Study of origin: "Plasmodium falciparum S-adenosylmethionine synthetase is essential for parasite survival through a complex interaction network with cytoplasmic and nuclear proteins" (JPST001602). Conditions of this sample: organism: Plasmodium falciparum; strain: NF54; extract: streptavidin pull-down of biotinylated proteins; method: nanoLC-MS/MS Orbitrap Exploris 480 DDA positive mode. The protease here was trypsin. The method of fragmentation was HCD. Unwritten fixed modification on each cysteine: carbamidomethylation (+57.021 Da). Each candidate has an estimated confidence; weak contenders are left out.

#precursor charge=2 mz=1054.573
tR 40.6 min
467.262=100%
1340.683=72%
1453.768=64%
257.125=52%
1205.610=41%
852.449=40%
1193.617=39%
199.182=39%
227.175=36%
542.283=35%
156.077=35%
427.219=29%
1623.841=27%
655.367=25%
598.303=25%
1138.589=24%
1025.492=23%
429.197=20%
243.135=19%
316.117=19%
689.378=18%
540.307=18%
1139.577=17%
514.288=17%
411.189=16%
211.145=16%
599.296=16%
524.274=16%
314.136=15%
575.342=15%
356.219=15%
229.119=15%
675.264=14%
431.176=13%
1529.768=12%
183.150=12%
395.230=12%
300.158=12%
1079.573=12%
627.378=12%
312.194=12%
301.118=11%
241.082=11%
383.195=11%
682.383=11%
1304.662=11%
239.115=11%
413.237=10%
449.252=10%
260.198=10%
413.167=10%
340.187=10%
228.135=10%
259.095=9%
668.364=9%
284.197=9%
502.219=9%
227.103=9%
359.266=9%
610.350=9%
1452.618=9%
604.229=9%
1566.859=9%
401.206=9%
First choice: ILEEGILFNNIYNSEVIK (confidence 0.95)
Calculated mass: 2107.1201 Da | Bond coverage: 12 of 17
Assignments:
  1340.68 y11
  1453.77 y12
  852.45 y7
  1193.62 y10
  199.18 a2
  227.18 b2
  542.28 b5
  655.37 b6
  429.20 int(LEEG)
  316.12 int(EEG)
  689.38 y6
  514.29 a5
  524.27 b5-H2O
  575.34 y5
  356.22 b3
  300.16 int(EGI)
  1079.57 y9
  413.24 int(EGIL)
  260.20 y2
  284.20 int(GIL)
  359.27 y3
  1566.86 y13